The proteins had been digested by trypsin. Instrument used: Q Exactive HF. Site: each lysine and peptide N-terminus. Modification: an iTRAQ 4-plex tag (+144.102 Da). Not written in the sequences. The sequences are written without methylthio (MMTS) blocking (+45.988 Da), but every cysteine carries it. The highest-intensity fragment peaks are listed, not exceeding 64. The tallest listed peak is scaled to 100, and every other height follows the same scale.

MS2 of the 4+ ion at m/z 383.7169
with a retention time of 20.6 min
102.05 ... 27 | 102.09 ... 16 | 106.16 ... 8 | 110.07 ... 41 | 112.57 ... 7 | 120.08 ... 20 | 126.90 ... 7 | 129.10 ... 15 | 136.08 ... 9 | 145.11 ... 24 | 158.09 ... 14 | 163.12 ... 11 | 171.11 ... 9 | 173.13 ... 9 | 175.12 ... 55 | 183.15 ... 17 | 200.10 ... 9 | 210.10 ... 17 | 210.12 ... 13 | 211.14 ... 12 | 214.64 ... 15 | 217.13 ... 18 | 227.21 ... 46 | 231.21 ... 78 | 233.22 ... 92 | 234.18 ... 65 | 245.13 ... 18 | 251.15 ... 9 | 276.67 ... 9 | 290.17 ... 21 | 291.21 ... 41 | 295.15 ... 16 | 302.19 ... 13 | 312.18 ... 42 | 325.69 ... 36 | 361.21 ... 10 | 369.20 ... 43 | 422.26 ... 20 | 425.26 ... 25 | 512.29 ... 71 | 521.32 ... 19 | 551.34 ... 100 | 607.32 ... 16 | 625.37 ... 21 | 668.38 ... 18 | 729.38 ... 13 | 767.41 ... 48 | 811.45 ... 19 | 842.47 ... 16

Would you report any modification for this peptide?
The answer is no.

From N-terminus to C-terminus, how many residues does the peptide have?
Residue count: 13.

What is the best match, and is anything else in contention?
SHPLAAGELSLHR
Estimated confidence: near certain

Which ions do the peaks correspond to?
102.05 Imm-E, 110.07 Imm-H, 145.11 tag ion, 158.09 y1-NH3, 175.12 y1, 200.10 internal AAG, 290.17 b4++, 295.15 y2-NH3, 312.18 y2, 325.69 b5++, 361.21 b6++, 369.20 b2, 425.26 y3, 512.29 y4, 625.37 y5, 811.45 y7

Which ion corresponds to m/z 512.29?
It is y4 at m/z 512.29: the last 4 residues (SLHR), charge 1+.

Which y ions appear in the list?
y1, y2, y3, y4, y5 and y7.

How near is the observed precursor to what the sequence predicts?
m/z calculated: 383.7170. Resulting error: -0.2 ppm.